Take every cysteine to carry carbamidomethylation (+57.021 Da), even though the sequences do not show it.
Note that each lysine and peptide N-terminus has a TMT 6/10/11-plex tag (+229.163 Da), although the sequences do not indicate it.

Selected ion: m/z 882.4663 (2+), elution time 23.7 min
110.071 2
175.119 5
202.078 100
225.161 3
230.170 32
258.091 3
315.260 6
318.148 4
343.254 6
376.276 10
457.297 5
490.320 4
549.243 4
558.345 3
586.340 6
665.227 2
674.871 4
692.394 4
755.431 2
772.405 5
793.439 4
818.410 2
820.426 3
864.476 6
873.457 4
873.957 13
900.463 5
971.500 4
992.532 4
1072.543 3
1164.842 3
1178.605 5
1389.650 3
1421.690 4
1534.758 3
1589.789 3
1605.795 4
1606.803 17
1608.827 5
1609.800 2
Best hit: INEGEQATW[Oxidation]NK
Reliability: probable, 90%
Close rivals: -
Mods: oxidation on W9
Monoisotopic mass: 1762.9256 Da
Bonds covered: 9 of 10
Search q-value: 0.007
Measured neutral mass: 1762.918 Da
Order not fixed by the main ion series: G4-E5
Labelled peaks:
230.170 → tag ion
315.260 → a1
343.254 → b1
376.276 → y1
457.297 → b2
490.320 → y2
558.345 → a3
586.340 → b3
692.394 → y3
772.405 → b5
793.439 → y4
864.476 → y5
873.457 → precursor-H2O++
873.957 → precursor-NH3++
900.463 → b6
971.500 → b7
992.532 → y6
1072.543 → b8
1178.605 → y8
1421.690 → y10

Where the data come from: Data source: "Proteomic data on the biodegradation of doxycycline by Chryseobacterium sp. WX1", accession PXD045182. Sampled organism(s): Chryseobacterium sp. P567. Experimental condition: strain: WX1; material: cells; time: 24 h; medium: doxycycline degradation medium. Digestion protease: trypsin. These are HCD spectra acquired on Orbitrap Exploris 480.